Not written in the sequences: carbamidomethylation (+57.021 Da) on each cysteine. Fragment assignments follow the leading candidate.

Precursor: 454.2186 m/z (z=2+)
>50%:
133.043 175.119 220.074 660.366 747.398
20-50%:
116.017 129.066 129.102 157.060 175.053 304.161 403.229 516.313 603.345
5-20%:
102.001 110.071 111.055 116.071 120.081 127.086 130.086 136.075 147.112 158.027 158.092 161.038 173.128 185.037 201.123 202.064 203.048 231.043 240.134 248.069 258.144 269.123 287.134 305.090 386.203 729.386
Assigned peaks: {"a1": 133.043, "y1-NH3": 158.092, "y1": 175.119, "a2": 220.074, "internal EK-H2O": 240.134, "b2": 248.069, "internal EK": 258.144, "y2-NH3": 287.134, "y2": 304.161, "y3-NH3": 386.203, "y3": 403.229, "y5": 660.366, "y6-H2O": 729.386, "y6": 747.398}
Peptide: CSEKVER
Confidence: 0.99
PTMs: only the fixed ones
Molecular formula: C35H62N12O14S
Precursor error: -0.3 ppm
Matched intensity: 55%
Bonds covered: 5 of 6
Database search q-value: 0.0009
Measured neutral mass: 906.423 Da
Order not fixed by the main ion series: E3-K4

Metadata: For digestion, trypsin was used.